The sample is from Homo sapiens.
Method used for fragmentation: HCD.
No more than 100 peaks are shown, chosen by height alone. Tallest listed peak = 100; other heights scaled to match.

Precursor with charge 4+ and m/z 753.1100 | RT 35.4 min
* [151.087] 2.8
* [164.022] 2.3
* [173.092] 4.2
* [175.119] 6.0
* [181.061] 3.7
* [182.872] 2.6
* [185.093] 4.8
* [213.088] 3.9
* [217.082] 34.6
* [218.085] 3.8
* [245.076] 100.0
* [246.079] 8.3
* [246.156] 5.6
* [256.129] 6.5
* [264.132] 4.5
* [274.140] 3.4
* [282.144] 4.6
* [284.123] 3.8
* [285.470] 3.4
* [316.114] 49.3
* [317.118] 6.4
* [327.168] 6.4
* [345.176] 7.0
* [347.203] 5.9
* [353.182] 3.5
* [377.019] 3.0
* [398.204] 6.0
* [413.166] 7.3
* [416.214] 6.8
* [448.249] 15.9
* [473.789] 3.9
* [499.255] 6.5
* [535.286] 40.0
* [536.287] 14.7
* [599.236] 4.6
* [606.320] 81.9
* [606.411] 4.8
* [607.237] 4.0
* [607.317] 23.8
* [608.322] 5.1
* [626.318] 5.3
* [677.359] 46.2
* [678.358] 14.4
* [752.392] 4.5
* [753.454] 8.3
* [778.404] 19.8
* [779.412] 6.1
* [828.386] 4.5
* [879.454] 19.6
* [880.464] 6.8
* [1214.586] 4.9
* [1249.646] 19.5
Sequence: DEAPDAETTAAATTATTAAPTTATTAASTTAR
P(correct): 90%
Formula: C121H201N35O54; Mass error: +1.7 ppm; Share of listed intensity explained: 81%; Backbone bonds with an ion: 14 of 31; Species: Homo sapiens
Fragment ions: 245.08 (b2); 606.32 (y6); 316.11 (b3); 677.36 (y7); 535.29 (y5); 217.08 (a2); 778.40 (y8); 879.45 (y9); 1249.65 (y13); 448.25 (y4); 536.29 (y5 iso1); 678.36 (y7 iso1); 246.08 (b2 iso1); 413.17 (b4); 345.18 (internal TTAA); 880.46 (y9 iso1); 256.13 (internal TTA-H2O); 317.12 (b3 iso1); 779.41 (y8 iso1); 175.12 (y1); 347.20 (y3); 246.16 (y2); 185.09 (internal PD-CO); 599.24 (b6); 173.09 (internal TA); 213.09 (internal PD); 218.09 (a2 iso1); 284.12 (internal APD); 274.14 (internal TTA)